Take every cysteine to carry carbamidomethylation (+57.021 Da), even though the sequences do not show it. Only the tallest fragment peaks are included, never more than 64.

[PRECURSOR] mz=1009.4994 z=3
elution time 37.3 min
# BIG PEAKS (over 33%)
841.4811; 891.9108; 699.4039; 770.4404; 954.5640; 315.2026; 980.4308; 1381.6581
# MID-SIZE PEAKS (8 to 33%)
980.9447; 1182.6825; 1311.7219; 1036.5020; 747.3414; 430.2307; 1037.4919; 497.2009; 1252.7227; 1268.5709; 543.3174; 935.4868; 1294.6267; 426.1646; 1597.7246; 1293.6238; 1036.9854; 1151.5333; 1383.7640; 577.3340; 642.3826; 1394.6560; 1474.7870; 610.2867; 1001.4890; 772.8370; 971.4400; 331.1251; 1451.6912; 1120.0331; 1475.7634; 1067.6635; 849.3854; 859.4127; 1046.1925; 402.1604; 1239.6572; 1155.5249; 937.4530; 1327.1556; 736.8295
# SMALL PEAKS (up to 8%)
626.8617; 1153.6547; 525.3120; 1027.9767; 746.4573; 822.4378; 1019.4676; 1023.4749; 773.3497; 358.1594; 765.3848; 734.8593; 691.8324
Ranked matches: {"VKESSGPFGFN(+0.98)AATGTYEDLLAAGVIDPAK": "75%"}
Precursor neutral mass: 3025.476 Da
Identified fragments:
y3 315.20
EDL internal 358.16
y4 430.23
y5-H2O 525.31
y5 543.32
y6 642.38
y7 699.40
y8 770.44
y9 841.48
b17-H2O++ 849.39
y10 954.56
b19-H2O++ 971.44
b19++ 980.43
b10-NH3 1019.47
b20-H2O++ 1027.98
b10 1036.50
b20++ 1036.99
b20++ iso1 1037.49
y11 1067.66
b22-H2O++ 1120.03
b11 1151.53
y12 1182.68
b13 1293.62
b13 iso1 1294.63
y13 1311.72
y27-NH3++ 1327.16
b14 1394.66
b15 1451.69
y14 1474.79

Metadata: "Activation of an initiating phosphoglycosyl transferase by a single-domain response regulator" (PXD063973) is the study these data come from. Species sampled: Myxococcus xanthus DK 1622. The sample: strain: DK1622 background; material: cells. Cleavage enzyme: trypsin. The spectra come from Orbitrap Exploris 480, and fragmentation was by HCD.